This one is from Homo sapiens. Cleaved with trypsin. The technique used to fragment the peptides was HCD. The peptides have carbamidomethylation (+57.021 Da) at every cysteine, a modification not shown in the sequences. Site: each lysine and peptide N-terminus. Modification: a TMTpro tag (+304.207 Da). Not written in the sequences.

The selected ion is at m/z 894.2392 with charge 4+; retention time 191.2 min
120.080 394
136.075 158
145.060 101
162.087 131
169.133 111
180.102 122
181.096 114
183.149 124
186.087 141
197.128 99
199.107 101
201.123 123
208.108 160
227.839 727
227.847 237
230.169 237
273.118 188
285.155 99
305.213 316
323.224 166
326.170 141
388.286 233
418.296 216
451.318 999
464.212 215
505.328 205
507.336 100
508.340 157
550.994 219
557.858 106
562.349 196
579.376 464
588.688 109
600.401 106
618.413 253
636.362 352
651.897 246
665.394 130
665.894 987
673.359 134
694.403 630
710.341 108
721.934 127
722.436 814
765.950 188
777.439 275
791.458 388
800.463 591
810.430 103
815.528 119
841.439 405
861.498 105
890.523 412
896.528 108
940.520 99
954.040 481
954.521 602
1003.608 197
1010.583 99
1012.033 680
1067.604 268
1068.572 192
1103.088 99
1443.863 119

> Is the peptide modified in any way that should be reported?
Yes, it bears phosphorylation on S9 and oxidation on M20.

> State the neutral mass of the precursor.
M = (m/z − 1.00728) × 4 = 3572.928 Da.

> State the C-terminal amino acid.
Residue: lysine (K).

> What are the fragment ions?
y1+ at 451.318, y2+ at 579.376, y3+ at 694.403, y4+ at 841.439, y5+ at 954.521, y6+ at 1067.604, b3++ at 507.336, b4++ at 557.858, b6++ at 665.894, b7+ at 1443.863, b7++ at 722.436, b8++ at 765.950, b12++ at 1012.033, b13++ at 1068.572, y2-NH3+ at 562.349, y4-CH4SO+ at 777.439, y5-CH4SO+ at 890.523, y6-CH4SO+ at 1003.608, b9-H3PO4++ at 800.463, b14-H2O++ at 1103.088, internal SG at 145.060, internal GQ at 186.087, internal IS at 201.123, internal SGQ at 273.118, internal GQV at 285.155, internal PID at 326.170, Imm-Y at 136.075, intact tag at 305.213

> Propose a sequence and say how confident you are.
KLYTSEISS[Phospho]PIDISGQVILM[Oxidation]DQK, 95%

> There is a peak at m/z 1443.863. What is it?
That's b7+ at m/z 1443.863, in other words the first 7 residues (KLYTSEI), charge 1+.

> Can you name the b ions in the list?
b3, b4, b6, b7, b8, b12 and b13.

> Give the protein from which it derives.
Kinesin-like protein KIF20B (KIF20B, Q96Q89), residues 1779 to 1801.